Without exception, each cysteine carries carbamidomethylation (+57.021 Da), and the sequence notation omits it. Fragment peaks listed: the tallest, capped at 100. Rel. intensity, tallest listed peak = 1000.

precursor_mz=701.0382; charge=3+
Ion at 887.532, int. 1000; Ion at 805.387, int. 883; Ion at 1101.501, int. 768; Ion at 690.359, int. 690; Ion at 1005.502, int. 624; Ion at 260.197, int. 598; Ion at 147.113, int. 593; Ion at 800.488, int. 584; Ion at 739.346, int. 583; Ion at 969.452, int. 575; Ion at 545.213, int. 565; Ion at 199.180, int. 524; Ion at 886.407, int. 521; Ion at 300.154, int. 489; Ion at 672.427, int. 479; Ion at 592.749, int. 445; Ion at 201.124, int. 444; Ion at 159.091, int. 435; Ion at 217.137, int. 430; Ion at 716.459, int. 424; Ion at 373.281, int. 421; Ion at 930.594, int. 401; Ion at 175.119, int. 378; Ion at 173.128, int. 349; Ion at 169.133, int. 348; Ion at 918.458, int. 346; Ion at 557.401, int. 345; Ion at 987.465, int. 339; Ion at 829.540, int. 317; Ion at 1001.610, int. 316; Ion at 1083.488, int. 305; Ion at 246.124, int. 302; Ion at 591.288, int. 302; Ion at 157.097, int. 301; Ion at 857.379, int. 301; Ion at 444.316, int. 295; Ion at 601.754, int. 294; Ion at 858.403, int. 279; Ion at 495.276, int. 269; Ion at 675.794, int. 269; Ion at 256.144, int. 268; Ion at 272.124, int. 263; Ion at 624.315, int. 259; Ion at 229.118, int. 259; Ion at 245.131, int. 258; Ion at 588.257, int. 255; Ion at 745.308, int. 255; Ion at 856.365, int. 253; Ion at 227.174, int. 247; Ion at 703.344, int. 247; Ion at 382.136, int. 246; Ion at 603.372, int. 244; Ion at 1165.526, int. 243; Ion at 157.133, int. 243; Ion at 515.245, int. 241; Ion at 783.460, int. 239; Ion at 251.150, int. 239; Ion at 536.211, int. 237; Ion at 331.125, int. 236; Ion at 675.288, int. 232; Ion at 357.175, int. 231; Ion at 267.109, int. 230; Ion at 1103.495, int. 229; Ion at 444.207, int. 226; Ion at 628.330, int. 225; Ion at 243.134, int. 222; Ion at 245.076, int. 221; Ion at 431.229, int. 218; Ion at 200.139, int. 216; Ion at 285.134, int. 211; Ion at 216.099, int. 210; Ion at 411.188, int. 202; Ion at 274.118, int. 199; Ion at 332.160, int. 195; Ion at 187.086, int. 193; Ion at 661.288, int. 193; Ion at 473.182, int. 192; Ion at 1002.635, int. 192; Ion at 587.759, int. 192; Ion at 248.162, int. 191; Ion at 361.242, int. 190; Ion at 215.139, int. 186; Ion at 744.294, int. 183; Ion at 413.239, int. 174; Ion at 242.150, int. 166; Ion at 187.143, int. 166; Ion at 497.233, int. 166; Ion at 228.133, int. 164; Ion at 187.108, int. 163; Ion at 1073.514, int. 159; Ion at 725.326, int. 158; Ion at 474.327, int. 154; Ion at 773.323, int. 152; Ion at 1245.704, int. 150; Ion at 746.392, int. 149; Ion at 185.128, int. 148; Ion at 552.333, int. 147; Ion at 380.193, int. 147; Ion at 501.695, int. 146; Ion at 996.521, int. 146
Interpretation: IMIHEDFTNLSQDLALLK, 99%
Mods: none; Chemical formula: C94H153N23O29S; Precursor error: +0.1 ppm; Bond coverage: 15 of 17
Explained peaks:
mz,ion
887.532,y8+
1101.501,b9+
260.197,y2+
147.113,y1+
800.488,y7+
739.346,b6+
969.452,b8-H2O+
886.407,b7+
300.154,int. DLA
672.427,y6+
217.137,a2+
373.281,y3+
557.401,y5+
987.465,b8+
1083.488,b9-H2O+
444.316,y4+
495.276,b4+
624.315,b5+
245.131,b2+
382.136,int. HED
783.460,y7-NH3+
331.125,int. SQD
357.175,int. QDL
444.207,int. LSQD
413.239,int. DLAL
187.143,y3++
1073.514,a9+
380.193,int. IHE
Further peaks fit a co-eluting peptide: GVDEATIIEILTK (2+, m/z 701.39): b2+ 157.097, y2+ 248.162, b3+ 272.124, y3+ 361.242, y4+ 474.327, y5+ 603.372, y6+ 716.459, y7+ 829.540

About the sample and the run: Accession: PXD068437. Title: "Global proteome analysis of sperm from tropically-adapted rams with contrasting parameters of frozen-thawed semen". Taxon: Ovis aries. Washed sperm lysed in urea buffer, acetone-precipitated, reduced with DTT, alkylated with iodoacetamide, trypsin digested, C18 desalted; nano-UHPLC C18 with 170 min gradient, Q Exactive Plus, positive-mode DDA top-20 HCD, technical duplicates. Sample details: strain: hair sheep. Digestion protease: trypsin. Instrument of acquisition: Q Exactive Plus.